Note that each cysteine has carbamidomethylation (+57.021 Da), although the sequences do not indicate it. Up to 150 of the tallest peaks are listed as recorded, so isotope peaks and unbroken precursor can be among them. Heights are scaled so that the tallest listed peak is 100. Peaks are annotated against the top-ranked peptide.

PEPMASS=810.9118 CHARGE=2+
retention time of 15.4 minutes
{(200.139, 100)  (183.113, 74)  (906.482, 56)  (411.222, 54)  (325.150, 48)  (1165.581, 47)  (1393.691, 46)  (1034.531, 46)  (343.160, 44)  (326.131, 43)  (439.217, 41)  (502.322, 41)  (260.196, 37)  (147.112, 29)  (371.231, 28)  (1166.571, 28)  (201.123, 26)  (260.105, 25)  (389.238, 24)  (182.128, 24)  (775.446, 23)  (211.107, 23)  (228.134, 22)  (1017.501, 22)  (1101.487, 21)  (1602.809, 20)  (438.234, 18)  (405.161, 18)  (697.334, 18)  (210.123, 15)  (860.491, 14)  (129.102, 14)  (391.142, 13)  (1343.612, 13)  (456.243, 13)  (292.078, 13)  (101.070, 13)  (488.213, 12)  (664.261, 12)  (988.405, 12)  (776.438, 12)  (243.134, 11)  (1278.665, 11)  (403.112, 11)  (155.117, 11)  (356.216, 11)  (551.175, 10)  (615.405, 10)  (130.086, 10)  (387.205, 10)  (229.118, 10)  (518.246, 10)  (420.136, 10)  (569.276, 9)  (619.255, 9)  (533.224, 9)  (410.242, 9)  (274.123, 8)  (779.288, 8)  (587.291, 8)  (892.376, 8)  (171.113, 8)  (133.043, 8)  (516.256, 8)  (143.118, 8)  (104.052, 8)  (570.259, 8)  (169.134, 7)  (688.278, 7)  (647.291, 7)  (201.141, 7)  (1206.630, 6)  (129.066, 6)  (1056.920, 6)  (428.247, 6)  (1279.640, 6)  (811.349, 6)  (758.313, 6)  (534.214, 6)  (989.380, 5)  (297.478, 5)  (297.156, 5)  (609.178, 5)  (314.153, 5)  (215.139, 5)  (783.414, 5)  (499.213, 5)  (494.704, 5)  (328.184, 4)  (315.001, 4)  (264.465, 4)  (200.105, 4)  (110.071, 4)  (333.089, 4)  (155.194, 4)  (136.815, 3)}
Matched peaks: 147.112 -> y1, 260.196 -> y2, 389.238 -> y3, 502.322 -> y4, 615.405 -> y5, 906.482 -> y7, 1034.531 -> y8, 1165.581 -> y9, 1278.665 -> y10, 1393.691 -> y11, 228.134 -> b2, 343.160 -> b3, 456.243 -> b4, 587.291 -> b5, 129.102 -> y1-H2O, 130.086 -> y1-NH3, 371.231 -> y3-H2O, 1017.501 -> y8-NH3, 210.123 -> b2-H2O, 211.107 -> b2-NH3, 325.150 -> b3-H2O, 326.131 -> b3-NH3, 438.234 -> b4-H2O, 439.217 -> b4-NH3, 569.276 -> b5-H2O, 570.259 -> b5-NH3, 697.334 -> b6-H2O, 988.405 -> b8-H2O, 989.380 -> b8-NH3, 1101.487 -> b9-H2O, 1343.612 -> b11-H2O, 101.070 -> a1, 200.139 -> a2, 428.247 -> a4, 201.123 -> internal DI-CO, 215.139 -> internal IE-CO, 229.118 -> internal DI, 243.134 -> internal IE, 260.105 -> internal MQ, 274.123 -> internal CI, 292.078 -> internal MC, 328.184 -> internal VDI, 356.216 -> internal IIE, 387.205 -> internal CII, 405.161 -> internal MCI, 420.136 -> internal QMC, 488.213 -> internal DIMQ, 518.246 -> internal MCII, 551.175 -> internal MQMC, 104.052 -> immonium M, 133.043 -> immonium C(cam), 201.141 -> a2 M+1
Proposed peptides:
1) QVDIMQMCIIELK - 99%
Calculated mass: 1619.8085 Da | Precursor error: +0.3 ppm | Intensity explained: 69% | Cleavages seen: 10 of 12 | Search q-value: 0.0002 | Measured neutral mass: 1619.809 Da | Residues whose order the peaks leave open: Q1-V2, M7-C8

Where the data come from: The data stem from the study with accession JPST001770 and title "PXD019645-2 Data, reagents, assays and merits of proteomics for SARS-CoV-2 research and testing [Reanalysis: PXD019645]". Digested with trypsin. The instrument was Orbitrap Fusion Lumos.